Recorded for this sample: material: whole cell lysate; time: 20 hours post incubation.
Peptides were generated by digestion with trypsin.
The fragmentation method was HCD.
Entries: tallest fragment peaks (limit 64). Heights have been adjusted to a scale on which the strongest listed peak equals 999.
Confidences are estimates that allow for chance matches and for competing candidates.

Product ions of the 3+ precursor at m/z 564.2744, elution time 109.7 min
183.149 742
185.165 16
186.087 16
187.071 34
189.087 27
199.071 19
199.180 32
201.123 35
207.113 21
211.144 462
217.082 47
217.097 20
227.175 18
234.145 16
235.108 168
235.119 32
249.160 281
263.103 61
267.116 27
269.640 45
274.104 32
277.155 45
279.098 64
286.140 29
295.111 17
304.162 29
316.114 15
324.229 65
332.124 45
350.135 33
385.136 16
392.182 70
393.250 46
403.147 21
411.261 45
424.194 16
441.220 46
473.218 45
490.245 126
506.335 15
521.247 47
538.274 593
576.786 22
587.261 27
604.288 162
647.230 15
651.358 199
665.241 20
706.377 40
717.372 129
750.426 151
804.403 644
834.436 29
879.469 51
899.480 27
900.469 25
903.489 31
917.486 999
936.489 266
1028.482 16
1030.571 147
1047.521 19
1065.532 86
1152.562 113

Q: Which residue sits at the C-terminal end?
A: R = arginine.

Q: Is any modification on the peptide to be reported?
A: No, nothing to report.

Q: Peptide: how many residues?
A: Length: 14 residues.

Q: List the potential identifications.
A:
- LYDFSEGEVLPHER (0.99)

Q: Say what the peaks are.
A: y4 at 538.274 | a2 at 249.160 | y8 at 936.489 | y5 at 651.358 | y6 at 750.426 | y10 at 1152.562 | y9 at 1065.532 | b3 at 392.182 | y7 at 879.469 | y3 at 441.220 | y4²⁺ at 269.640 | b2 at 277.155 | int DFS-H2O at 332.124 | int DFS at 350.135 | int SEG at 274.104 | y2 at 304.162 | int GEV at 286.140 | y10²⁺ at 576.786 | int SEGE at 403.147 | y9-H2O at 1047.521 | y3-NH3 at 424.194 | int EGE at 316.114

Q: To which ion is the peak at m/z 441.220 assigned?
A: m/z 441.220 is due to y3, that is, the last 3 residues (HER), charge 1+.

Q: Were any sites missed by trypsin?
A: It has none.

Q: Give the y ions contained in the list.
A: y2, y3, y4, y5, y6, y7, y8, y9 and y10.